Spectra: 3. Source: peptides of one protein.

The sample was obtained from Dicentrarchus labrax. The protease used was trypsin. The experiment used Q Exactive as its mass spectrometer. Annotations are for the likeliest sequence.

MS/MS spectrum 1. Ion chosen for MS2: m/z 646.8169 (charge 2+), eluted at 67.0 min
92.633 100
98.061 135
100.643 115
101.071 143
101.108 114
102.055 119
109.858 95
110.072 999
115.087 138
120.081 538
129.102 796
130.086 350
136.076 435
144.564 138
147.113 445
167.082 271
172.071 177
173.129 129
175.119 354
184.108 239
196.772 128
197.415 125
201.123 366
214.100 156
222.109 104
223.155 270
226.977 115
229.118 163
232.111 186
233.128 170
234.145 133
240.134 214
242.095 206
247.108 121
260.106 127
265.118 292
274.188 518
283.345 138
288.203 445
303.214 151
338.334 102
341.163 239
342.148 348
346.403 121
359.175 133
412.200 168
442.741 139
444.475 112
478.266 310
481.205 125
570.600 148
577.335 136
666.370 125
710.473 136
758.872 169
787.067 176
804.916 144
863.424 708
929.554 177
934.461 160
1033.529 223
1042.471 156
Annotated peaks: y1+ +R at 175.119, y2+ +L at 288.203, y7+ at 863.424, y8+ +A at 934.461, y9+ +V at 1033.529, b2+ +QM at 260.106, b3+ +V at 359.175, b2-H2O+ at 242.095, b3-H2O+ at 341.163, b3-NH3+ at 342.148, b4-H2O+ at 412.200, a1+ at 101.071, a2+ at 232.111, E immonium at 102.055, Y immonium at 136.076
Peptide candidates:
  QMVAPYAEDLR, probability 99%

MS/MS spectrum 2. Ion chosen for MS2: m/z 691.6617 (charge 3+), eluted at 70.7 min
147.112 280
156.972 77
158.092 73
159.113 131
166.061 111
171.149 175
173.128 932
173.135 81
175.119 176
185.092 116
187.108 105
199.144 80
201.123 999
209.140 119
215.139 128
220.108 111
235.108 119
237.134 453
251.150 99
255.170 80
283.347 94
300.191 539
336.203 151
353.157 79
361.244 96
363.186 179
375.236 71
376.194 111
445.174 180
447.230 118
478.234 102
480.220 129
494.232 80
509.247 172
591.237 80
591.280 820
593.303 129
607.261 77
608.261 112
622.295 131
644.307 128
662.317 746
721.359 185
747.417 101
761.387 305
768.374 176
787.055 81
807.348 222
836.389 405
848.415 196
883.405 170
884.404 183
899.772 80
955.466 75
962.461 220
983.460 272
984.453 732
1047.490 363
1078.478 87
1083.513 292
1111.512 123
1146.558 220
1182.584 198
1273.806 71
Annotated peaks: y1+ +K at 147.112, y3+ +TD at 363.186, y4+ +M at 494.232, y5+ +P at 591.280, y6+ +A at 662.317, y7+ +V at 761.387, y8+ +S at 848.415, y9+ +N at 962.461, b4+ at 480.220, b5+ +L at 593.303, b6+ +Q at 721.359, b7+ +D at 836.389, b8+ +F at 983.460, b9+ +Q at 1111.512, y6-H2O+ at 644.307, a2+ at 187.108, a8+ at 955.466, a9+ at 1083.513, int PMTD at 445.174
Peptide candidates:
  VDQHLQDFQNSVAPMTDK, probability 99%

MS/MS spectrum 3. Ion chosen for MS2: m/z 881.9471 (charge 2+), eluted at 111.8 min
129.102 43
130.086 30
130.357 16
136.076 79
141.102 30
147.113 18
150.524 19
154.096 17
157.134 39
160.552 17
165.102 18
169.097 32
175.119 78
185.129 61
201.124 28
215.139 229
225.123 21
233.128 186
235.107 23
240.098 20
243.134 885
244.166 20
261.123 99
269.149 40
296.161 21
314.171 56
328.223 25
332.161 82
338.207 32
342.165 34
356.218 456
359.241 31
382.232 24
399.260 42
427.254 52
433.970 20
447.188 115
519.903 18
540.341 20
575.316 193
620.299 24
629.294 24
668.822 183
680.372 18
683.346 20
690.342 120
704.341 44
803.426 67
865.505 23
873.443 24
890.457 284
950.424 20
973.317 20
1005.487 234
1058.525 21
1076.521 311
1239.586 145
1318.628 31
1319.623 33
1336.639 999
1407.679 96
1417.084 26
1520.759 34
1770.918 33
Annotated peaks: y1+ +R at 175.119, y3+ +AL at 359.241, y5+ +SE at 575.316, y6+ +D at 690.342, y7+ +L at 803.426, y8+ +S at 890.457, y9+ +D at 1005.487, y10+ +A at 1076.521, y11+ +Y at 1239.586, y11++ at 620.299, y12+ +P at 1336.639, y12++ at 668.822, y13+ +A at 1407.679, y13++ at 704.341, y14+ +L at 1520.759, b2+ +LE at 243.134, b3+ +L at 356.218, b4+ +A at 427.254, b8+ at 873.443, y12-H2O+ at 1318.628, y12-NH3+ at 1319.623, b2-H2O+ at 225.123, b3-H2O+ at 338.207, a2+ at 215.139, a3+ at 328.223, a4+ at 399.260, int AP-CO at 141.102, int LA-CO at 157.134, int AP at 169.097, int LA at 185.129, int SL at 201.124, int PY-CO at 233.128, int YA at 235.107, int PY at 261.123, int ELA-H2O at 296.161, int ELA at 314.171, int APY at 332.161, int PYAD at 447.188, Y immonium at 136.076
Peptide candidates:
  LELAPYADSLDSEALR, probability 99%

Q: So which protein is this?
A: Apolipoprotein A-IV (LOC127366627, A0A8C4DA12).

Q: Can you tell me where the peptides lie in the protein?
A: LELAPYADSLDSEALR (142-157), VDQHLQDFQNSVAPMTDK (193-210), QMVAPYAEDLR (224-234).

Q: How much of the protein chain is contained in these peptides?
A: Coverage by residue: 45 of 259 (17%).